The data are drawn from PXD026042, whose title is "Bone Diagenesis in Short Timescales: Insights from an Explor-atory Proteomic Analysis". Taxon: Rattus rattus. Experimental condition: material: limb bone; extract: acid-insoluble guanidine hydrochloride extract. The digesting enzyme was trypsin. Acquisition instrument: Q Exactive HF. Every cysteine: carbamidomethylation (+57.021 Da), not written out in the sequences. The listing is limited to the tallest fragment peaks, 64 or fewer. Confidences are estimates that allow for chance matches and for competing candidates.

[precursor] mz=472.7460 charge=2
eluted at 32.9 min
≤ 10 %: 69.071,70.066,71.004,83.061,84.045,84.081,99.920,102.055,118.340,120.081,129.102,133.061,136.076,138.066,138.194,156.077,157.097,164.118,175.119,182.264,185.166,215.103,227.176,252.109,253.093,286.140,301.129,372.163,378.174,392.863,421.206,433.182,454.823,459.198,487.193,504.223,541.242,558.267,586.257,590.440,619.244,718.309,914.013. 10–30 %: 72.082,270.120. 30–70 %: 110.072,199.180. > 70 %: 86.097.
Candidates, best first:
1) LIVDAYHN (confidence 0.99)
Mods: none; Share of listed intensity explained: 80%; Backbone bonds with an ion: 6 of 7; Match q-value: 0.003; Observed mass: 943.477 Da
Explained peaks: 72.082 (imm. V), 86.097 (imm. L/I), 110.072 (imm. H), 133.061 (y1+), 136.076 (imm. Y), 199.180 (a2+), 215.103 (int(VD)), 227.176 (b2+), 252.109 (y2-H2O+), 253.093 (y2-NH3+), 270.120 (y2+), 286.140 (int(VDA)), 301.129 (int(YH)), 433.182 (y3+), 487.193 (y4-NH3+), 504.223 (y4+), 619.244 (y5+), 718.309 (y6+)